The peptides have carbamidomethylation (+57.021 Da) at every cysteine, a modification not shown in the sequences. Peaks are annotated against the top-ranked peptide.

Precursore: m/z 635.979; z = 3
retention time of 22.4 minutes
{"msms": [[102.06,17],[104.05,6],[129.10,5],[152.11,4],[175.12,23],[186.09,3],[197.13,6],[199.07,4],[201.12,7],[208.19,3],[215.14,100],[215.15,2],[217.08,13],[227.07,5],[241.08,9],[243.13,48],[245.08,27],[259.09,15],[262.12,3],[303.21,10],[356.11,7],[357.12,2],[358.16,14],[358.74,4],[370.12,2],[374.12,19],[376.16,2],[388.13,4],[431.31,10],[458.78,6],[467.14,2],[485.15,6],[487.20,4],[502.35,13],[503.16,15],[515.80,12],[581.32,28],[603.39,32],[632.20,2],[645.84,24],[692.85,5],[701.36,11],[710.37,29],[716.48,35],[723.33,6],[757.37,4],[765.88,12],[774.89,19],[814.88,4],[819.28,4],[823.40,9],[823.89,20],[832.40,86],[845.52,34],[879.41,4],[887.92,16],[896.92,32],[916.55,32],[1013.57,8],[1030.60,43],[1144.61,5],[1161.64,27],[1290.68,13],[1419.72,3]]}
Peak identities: 175.12 (y1) | 303.21 (y2) | 431.31 (y3) | 502.35 (y4) | 603.39 (y5) | 716.48 (y6) | 358.74 (y6++) | 845.52 (y7) | 916.55 (y8) | 458.78 (y8++) | 1030.60 (y9) | 515.80 (y9++) | 1161.64 (y10) | 581.32 (y10++) | 1290.68 (y11) | 645.84 (y11++) | 1419.72 (y12) | 710.37 (y12++) | 774.89 (y13++) | 832.40 (y14++) | 896.92 (y15++) | 243.13 (b2) | 358.16 (b3) | 487.20 (b4) | 1013.57 (y9-NH3) | 1144.61 (y10-NH3) | 701.36 (y12-H2O++) | 765.88 (y13-H2O++) | 823.40 (y14-H2O++) | 823.89 (y14-NH3++) | 887.92 (y15-H2O++) | 215.14 (a2) | 186.09 (internal NA) | 217.08 (internal ED-CO) | 227.07 (internal ED-H2O) | 241.08 (internal EE-H2O) | 245.08 (internal ED) | 259.09 (internal EE) | 356.11 (internal EDE-H2O) | 370.12 (internal EEE-H2O) | 374.12 (internal EDE) | 388.13 (internal EEE) | 503.16 (internal EDEE) | 102.06 (imm. E) | 104.05 (imm. M)
Likeliest peptide: LEDEEEMNAELTAKKR, probability 99%
PTMs: none | Formula: C78H132N22O31S | Theoretical neutral mass: 1904.9150 Da | Observed mass: 1904.915 Da

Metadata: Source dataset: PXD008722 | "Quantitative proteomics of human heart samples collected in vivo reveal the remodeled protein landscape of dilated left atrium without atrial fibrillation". The sample was obtained from Homo sapiens. Digestion enzyme: trypsin. Instrument = Q Exactive; fragmentation = HCD.